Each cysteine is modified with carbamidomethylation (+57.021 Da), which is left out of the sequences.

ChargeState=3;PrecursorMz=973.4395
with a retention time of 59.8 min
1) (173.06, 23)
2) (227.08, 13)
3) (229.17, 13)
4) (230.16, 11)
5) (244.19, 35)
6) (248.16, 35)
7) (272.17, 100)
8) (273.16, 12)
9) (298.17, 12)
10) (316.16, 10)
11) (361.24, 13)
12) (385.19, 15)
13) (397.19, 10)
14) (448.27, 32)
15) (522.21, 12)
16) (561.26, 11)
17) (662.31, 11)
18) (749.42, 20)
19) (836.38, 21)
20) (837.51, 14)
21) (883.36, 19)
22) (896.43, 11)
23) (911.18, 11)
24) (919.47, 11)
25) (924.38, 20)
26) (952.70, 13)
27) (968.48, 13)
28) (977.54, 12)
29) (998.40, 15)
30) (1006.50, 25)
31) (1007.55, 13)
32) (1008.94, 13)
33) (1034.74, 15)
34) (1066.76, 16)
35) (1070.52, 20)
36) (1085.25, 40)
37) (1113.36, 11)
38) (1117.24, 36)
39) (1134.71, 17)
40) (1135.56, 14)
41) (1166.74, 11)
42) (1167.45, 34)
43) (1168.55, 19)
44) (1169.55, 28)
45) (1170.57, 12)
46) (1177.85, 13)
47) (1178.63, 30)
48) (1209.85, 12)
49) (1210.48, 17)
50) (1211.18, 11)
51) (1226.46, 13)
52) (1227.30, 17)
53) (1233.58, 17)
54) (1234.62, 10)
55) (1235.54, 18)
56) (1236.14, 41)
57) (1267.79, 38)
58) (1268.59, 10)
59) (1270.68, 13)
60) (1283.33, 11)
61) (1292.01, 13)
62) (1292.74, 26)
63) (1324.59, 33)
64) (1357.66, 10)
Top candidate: DGVLDSVTDQDSKDSTYSM[Oxidation]SSTLSLTK and a sodium ion in place of a proton (+21.982 Da), position not fixed by the fragments
Match confidence: highly likely
Precursor neutral mass: 2917.297 Da
Peak assignments: {"b2": 173.06, "a3": 244.19, "y2": 248.16, "b3": 272.17, "y3": 361.24, "b4": 385.19, "y4": 448.27, "y5": 561.26, "y6": 662.31, "y7": 749.42, "y8": 836.38, "y8 M+1": 837.51, "y24^3": 883.36, "a9": 896.43, "b9": 924.38, "b18^2": 968.48, "y18^2": 998.40, "y19^2": 1066.76, "y10": 1070.52, "b20^2": 1085.25, "y20^2": 1117.24, "y21^2": 1166.74, "b11": 1167.45, "b11 M+1": 1168.55, "a12": 1226.46, "y11": 1233.58, "y11 M+1": 1234.62, "b23^2": 1236.14, "y23^2": 1267.79, "b24-H2O^2": 1270.68, "y24^2": 1324.59}

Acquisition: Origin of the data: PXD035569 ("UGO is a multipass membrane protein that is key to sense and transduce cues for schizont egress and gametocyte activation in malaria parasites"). Sample organism: Plasmodium berghei ANKA. The sample: strain: ANKA; material: purified gametocytes; extract: co-immunoprecipitation, on-bead trypsin digest. Enzymatic digestion was performed using trypsin. The instrument used was Orbitrap Fusion Lumos. The fragment scans are low resolution (about ±0.5 m/z).